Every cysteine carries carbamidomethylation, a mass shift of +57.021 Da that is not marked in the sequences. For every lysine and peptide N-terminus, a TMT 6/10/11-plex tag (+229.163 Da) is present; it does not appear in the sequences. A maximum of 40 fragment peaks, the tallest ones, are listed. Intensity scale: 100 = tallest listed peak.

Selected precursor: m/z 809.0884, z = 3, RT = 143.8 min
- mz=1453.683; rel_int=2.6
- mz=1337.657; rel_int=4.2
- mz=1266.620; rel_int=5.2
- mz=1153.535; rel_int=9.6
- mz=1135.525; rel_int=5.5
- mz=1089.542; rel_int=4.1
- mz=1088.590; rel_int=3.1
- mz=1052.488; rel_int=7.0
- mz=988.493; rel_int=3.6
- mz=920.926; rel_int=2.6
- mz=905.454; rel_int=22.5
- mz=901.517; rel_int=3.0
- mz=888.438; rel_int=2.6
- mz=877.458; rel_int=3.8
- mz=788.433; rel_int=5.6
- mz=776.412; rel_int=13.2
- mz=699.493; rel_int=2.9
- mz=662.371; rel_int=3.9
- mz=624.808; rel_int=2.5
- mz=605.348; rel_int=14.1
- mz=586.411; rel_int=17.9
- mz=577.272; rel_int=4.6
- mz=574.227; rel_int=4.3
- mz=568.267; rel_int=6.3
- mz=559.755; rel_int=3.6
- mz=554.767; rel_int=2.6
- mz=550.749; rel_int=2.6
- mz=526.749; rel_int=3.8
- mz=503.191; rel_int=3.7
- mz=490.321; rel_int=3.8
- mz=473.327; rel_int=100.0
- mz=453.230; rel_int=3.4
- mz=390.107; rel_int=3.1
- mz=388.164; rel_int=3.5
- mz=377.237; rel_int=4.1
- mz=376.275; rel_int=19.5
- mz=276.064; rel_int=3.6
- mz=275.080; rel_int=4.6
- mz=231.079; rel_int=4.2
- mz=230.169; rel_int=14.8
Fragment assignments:
376.275 → y1 +K
473.327 → y2 +P
586.411 → y3 +L
699.493 → y4 +L
1088.590 → y7 +DCN
377.237 → b1 +F
490.321 → b2 +L
605.348 → b3 +D
662.371 → b4 +G
776.412 → b5 +N
905.454 → b6 +E
1052.488 → b7 +M[+15.9949]
1153.535 → b8 +T
1266.620 → b9 +L
1337.657 → b10 +A
988.493 → b7-64
1089.542 → b8-64
1135.525 → b8-18
877.458 → a6
275.080 → internal CN
276.064 → internal DC
388.164 → internal CNL
390.107 → internal DCN
503.191 → internal DCNL
230.169 → cleaved tag
Peptide call: FLDGNEM[+15.9949]TLADCNLLPK [very strong, 99%]
Molecular formula: C100[13C]8H175N23[15N]2O33S2; Precursor mass error: -0.0 ppm; Cleavages seen: 14 of 16; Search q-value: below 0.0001; Protein: Chloride intracellular channel protein (CLIC4, A0ABI8AD37); Residues: 178-194; Taxon: Felis catus; Precursor neutral mass: 2424.243 Da; Order taken from the database: D11-N13

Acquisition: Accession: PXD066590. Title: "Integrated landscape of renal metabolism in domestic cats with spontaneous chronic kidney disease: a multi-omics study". Sample: Felis catus. Recorded for this sample: material: kidney cortex. Proteolytic enzyme: trypsin. These spectra were measured on Orbitrap Fusion Lumos.